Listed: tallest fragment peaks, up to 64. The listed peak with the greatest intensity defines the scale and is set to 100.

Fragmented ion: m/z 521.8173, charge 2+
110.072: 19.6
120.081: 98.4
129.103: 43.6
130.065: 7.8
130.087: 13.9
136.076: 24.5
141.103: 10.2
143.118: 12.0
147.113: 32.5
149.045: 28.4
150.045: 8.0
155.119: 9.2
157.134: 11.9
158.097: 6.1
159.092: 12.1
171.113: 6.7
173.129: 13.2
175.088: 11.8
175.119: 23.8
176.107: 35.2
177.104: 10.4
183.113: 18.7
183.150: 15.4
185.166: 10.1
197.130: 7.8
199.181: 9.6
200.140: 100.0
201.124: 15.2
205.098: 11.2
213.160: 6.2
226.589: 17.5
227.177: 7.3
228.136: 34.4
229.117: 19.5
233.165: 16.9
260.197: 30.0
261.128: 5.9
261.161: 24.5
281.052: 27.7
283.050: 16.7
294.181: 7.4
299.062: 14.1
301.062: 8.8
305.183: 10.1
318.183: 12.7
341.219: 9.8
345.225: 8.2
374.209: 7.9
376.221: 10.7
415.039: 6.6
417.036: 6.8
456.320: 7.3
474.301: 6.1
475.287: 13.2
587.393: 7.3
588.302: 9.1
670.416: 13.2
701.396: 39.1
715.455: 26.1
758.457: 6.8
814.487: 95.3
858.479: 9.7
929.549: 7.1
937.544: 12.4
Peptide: LDVGALVSIR - 90%
PTMs: none; Monoisotopic mass: 1041.6182 Da; Precursor mass error: +1.7 ppm; Matched intensity: 9%; Stretches of unproven order: G4-A5, V7-I9
Peak labels:
y1 +R: 175.119
y4 +VSI: 474.301
y5 +L: 587.393
y7 +GA: 715.455
y9 +DV: 929.549
b2 +LD: 229.117
a2: 201.124
Looks chimeric with: KVITLDMGLLVAGTK, charge 3, m/z 520.31; its peaks: y1 147.113, y3 305.183, y4 376.221, y5 475.287, b6 670.416, b8 858.479

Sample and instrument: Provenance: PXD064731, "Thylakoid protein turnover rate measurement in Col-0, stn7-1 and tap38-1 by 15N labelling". Origin (species): Arabidopsis thaliana. Sample conditions: strain: Col-0; genotype: wild type; treatment: 15N metabolic labelling. Proteins were digested with trypsin. The fragmentation method was HCD, and the measurements were made on Orbitrap Exploris 240.